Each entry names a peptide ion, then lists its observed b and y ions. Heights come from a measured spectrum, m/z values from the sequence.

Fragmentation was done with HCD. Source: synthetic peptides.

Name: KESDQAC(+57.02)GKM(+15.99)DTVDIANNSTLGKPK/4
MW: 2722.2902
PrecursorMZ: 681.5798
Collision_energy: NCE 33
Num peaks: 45
147.113 7 y1
215.143 3 y6^3
244.166 61 y2
258.145 4 b2
271.687 2 y5^2
294.635 3 b5^2
322.211 3 y6^2
330.153 4 b6^2
345.177 4 b3
365.727 2 y7^2
372.261 7 y3
422.748 7 y8^2
429.282 36 y4
456.524 5 b12^3
460.204 14 b4
479.769 9 y9^2
515.288 8 y10^2
527.889 5 b14^3
542.366 33 y5
571.830 4 y11^2
576.245 3 b10^2
588.262 11 b5
589.263 5 b16^3
627.277 2 b17^3
629.344 1 y12^2
633.758 10 b11^2
643.414 37 y6
659.299 17 b6
665.291 3 b18^3
684.282 17 b12^2
694.302 3 b19^3
730.446 29 y7
733.816 12 b13^2
791.330 100 b14^2
819.330 8 b7
844.489 19 y8
847.872 17 b15^2
876.352 4 b8
883.390 12 b16^2
924.480 2 y17^2
940.412 8 b17^2
958.532 22 y9
1004.447 5 b9
1029.569 12 y10
1257.680 3 y12

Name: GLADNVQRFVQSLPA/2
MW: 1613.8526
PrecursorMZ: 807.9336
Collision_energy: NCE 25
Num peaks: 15
187.108 100 y2
242.150 1 b3
300.192 7 y3
515.282 3 y5
550.796 3 b10^2
614.825 8 b11^2
658.341 24 b12^2
714.883 11 b13^2
763.410 3 b14^2
854.448 4 b8
1001.516 2 b9
1100.585 9 b10
1228.643 4 b11
1315.675 4 b12
1428.759 42 b13

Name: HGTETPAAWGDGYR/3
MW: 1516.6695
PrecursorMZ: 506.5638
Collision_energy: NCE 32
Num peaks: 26
175.119 8 y1
195.088 7 b2
263.616 2 b5^2
296.135 3 b3
312.143 10 b6^2
338.182 2 y2
347.661 5 b7^2
377.169 3 y6^2
383.180 1 b8^2
395.204 46 y3
412.688 1 y7^2
425.178 9 b4
476.220 1 b9^2
496.733 3 y9^2
504.730 1 b10^2
510.231 15 y4
526.226 52 b5
547.257 1 y10^2
567.252 100 y5
623.278 1 b6
694.315 34 b7
753.331 51 y6
765.353 33 b8
824.369 26 y7
895.406 8 y8
992.458 2 y9

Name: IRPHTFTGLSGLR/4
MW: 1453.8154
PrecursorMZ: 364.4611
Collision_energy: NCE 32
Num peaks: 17
144.605 1 y2^2
175.119 72 y1
216.632 11 y4^2
252.656 21 b4^2
270.192 17 b2
288.203 28 y2
303.180 41 b5^2
345.224 80 y3
376.714 11 b6^2
427.238 3 b7^2
432.257 100 y4
455.748 37 b8^2
504.304 34 b4
545.341 2 y5
605.352 16 b5
752.420 2 b6
910.489 17 b8

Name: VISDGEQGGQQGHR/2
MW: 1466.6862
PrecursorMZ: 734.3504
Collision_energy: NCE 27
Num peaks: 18
175.119 10 y1
213.160 20 b2
300.192 6 b3
369.199 15 y3
415.219 6 b4
434.213 5 y8^2
497.258 6 y4
527.245 19 y10^2
584.758 10 y11^2
601.283 8 b6
628.274 100 y12^2
682.338 10 y6
684.816 15 y13^2
739.359 27 y7
867.418 18 y8
996.461 5 y9
1168.509 7 y11
1255.541 35 y12

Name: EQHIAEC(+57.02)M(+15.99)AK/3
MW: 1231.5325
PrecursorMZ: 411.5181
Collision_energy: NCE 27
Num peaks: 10
147.113 37 y1
218.150 35 y2
263.112 13 y4^2
365.185 48 y3
395.167 34 b3
488.223 11 y8^2
525.216 100 y4
654.259 42 y5
708.331 8 b6
725.296 22 y6

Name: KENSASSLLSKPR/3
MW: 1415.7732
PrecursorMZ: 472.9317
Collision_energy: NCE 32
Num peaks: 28
175.119 9 y1
244.153 7 y4^2
258.145 3 b2
265.632 1 b5^2
272.172 22 y2
300.695 14 y5^2
357.237 3 y6^2
372.188 1 b3
400.267 15 y3
400.753 2 y7^2
444.269 6 y8^2
459.220 4 b4
479.788 2 y9^2
487.299 100 y4
523.304 2 y10^2
530.257 5 b5
580.325 7 y11^2
600.383 64 y5
617.289 5 b6
644.846 8 y12^2
704.321 26 b7
713.467 10 y6
800.499 7 y7
817.405 19 b8
887.531 11 y8
930.489 2 b9
958.568 4 y9
1045.600 2 y10

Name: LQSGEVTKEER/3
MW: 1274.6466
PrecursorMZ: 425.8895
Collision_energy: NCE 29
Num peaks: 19
175.119 8 y1
242.150 12 b2
281.153 2 y4^2
304.162 19 y2
329.182 1 b3
331.677 5 y5^2
381.211 12 y6^2
433.204 13 y3
445.733 6 y7^2
474.243 17 y8^2
517.759 100 y9^2
551.275 1 b10^2
561.299 16 y4
581.789 13 y10^2
662.347 43 y5
761.415 16 y6
890.458 3 y7
947.479 6 y8
1034.511 2 y9

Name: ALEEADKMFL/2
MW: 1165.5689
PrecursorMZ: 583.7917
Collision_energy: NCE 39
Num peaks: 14
132.102 40 y1
185.128 100 b2
279.170 27 y2
314.171 16 b3
443.214 14 b4
514.251 7 b5
538.306 11 y4
629.278 9 b6
653.333 11 y5
724.370 15 y6
757.373 6 b7
853.412 6 y7
888.413 24 b8
982.455 7 y8

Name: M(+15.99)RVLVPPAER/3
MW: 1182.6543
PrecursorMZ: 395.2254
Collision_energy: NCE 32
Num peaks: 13
175.119 22 y1
202.110 1 b3^2
236.629 17 y4^2
258.652 1 b4^2
285.156 39 y5^2
304.144 4 b2
375.199 12 y3
403.212 19 b3
472.251 100 y4
516.296 60 b4
569.304 58 y5
615.365 37 b5
668.373 1 y6

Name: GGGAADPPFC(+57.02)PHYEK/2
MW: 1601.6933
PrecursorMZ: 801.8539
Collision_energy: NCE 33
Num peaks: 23
115.050 1 b2
147.113 5 y1
172.072 15 b3
243.109 25 b4
276.155 4 y2
314.146 11 b5
429.173 11 b6
439.219 10 y3
526.226 3 b7
539.245 14 y8^2
576.278 4 y4
587.771 77 y9^2
623.278 1 b8
645.285 2 y10^2
673.330 24 y5
770.347 3 b9
833.361 7 y6
930.377 3 b10
980.429 8 y7
1077.482 23 y8
1174.535 100 y9
1289.562 4 y10
1360.599 2 y11

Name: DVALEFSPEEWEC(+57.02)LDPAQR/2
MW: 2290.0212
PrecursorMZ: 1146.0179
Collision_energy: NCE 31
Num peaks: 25
175.119 5 y1
215.103 16 b2
286.140 42 b3
303.178 2 y2
399.224 11 b4
471.267 100 y4
528.266 10 b5
586.294 10 y5
675.335 4 b6
762.367 3 b7
765.338 5 y12^2
859.409 12 y7
859.420 12 b8
988.452 10 y8
988.462 10 b9
1117.505 1 b10
1174.531 12 y9
1303.574 6 y10
1303.584 6 b11
1432.616 2 y11
1432.627 2 b12
1529.669 36 y12
1616.701 18 y13
1763.769 8 y14
1892.812 1 y15